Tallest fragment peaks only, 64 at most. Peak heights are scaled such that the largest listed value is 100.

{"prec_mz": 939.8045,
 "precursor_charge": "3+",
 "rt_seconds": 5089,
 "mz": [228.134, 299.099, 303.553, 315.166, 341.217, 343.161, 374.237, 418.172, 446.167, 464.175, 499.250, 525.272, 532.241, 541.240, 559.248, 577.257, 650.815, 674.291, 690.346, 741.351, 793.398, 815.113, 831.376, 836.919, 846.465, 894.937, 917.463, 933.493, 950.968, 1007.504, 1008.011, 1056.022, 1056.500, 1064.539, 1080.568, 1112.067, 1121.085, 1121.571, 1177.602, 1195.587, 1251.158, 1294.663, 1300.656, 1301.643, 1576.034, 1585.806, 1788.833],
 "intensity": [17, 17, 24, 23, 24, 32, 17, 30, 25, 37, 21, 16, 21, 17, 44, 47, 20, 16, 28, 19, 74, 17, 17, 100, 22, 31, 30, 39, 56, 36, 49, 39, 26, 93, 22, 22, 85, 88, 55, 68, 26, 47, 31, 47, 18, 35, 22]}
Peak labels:
y8: 846.465
y9 +S: 933.493
y10 +F: 1080.568
y11 +D: 1195.587
y12 +V: 1294.663
y15 +PGH: 1585.806
y15(2+): 793.398
y16(2+) +S: 836.919
y18(2+) +ID: 950.968
y19(2+) +L: 1007.504
y20(2+) +N: 1064.539
y21(2+) +I: 1121.085
y22(2+) +L: 1177.602
y23(2+) +F: 1251.158
b5: 464.175
b6 +L: 577.257
b7 +I: 690.346
b9 +NL: 917.463
y20-NH3(2+): 1056.022
y21-H2O(2+): 1112.067
b4-H2O: 299.099
b5-H2O: 446.167
b6-H2O: 559.248
int. IN: 228.134
int. LIN: 341.217
y19(2+) iso1: 1008.011
Putative peptide: DGSGFLINLIDSPGHVDFSSEVTAALR 99%
Formula: C124H193N33O42; Protein: Elongation factor 2 (EEF2, Q3SYU2); Location: 94-120; Species: Bos taurus; Observed mass: 2816.392 Da

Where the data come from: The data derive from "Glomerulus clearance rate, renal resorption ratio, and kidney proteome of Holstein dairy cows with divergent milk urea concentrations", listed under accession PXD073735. The sample under study is from Bos taurus. Experimental condition: strain: German Holstein; material: kidney cortex and medulla; medium: total mixed ration, 15% crude protein. The digesting enzyme was trypsin. Mass spectrometer used: Q Exactive HF.